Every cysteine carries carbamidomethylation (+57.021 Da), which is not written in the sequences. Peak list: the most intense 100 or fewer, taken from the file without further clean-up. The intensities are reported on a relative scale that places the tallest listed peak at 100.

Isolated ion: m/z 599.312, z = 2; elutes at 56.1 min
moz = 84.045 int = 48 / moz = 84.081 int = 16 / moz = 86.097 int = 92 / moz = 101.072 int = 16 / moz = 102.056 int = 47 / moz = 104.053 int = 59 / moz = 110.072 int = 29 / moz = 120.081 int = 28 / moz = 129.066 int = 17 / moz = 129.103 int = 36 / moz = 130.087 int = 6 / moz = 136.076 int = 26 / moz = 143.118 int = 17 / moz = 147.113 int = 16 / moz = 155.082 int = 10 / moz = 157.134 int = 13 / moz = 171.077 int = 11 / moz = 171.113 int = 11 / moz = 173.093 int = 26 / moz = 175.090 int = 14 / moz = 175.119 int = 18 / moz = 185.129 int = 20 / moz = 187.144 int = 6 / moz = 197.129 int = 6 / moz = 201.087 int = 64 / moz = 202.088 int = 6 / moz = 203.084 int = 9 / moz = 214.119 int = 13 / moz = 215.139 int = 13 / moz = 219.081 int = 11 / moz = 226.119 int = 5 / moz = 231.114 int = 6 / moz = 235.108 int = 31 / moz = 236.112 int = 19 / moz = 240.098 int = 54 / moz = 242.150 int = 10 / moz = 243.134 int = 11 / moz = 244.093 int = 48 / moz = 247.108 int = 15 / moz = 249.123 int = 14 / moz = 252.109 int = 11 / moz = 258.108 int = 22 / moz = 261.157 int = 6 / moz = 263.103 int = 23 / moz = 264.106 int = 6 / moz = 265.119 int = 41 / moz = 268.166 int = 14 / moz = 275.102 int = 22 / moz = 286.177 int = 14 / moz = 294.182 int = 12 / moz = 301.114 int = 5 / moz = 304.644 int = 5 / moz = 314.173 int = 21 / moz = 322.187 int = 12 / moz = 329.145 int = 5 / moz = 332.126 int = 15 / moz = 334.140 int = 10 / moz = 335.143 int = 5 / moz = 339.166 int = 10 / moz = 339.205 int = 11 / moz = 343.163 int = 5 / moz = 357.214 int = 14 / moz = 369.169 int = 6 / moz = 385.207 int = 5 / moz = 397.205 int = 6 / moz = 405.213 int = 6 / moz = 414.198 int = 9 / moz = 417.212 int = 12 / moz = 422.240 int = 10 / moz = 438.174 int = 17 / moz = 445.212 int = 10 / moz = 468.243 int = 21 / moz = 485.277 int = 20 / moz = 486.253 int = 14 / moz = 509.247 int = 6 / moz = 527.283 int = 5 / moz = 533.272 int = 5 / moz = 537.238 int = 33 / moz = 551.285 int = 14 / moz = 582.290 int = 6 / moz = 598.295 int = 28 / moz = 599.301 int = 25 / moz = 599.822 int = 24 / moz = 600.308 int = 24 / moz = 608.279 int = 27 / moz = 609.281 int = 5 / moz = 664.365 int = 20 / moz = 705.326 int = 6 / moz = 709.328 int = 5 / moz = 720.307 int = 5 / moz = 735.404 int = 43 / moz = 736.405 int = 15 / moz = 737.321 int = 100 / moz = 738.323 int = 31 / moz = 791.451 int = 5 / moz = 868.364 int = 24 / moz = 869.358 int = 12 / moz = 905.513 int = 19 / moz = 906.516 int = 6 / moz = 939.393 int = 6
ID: EYGLAIEQFK
P(correct): 99%
Elemental formula: C56H84N12O17; Monoisotopic mass: 1196.6077 Da; Protein: LD31235p (TORIP, Q9VW40); Protein's organism: Drosophila melanogaster; Precursor neutral mass: 1196.609 Da
Matched peaks:
84.045	Imm-E-H2O
84.081	Imm-K-NH3
86.097	Imm-L/I
101.072	Imm-Q
102.056	a1
120.081	Imm-F
129.103	y1-H2O
130.087	y1-NH3
136.076	Imm-Y
147.113	y1
242.150	internal GLA
265.119	a2
275.102	b2-H2O
294.182	y2
314.173	internal AIE
332.126	b3-H2O
405.213	y3-NH3
422.240	y3
445.212	b4-H2O
533.272	y4-H2O
551.285	y4
664.365	y5
735.404	y6
736.405	y6 iso1
905.513	y8
906.516	y8 iso1

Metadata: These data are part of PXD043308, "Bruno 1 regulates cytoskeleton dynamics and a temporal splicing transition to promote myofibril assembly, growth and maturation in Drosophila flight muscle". organism=Drosophila melanogaster. Conditions of this sample: material: flight muscle. Proteins were subjected to digestion with trypsin. Data were collected with HCD fragmentation on Q Exactive HF.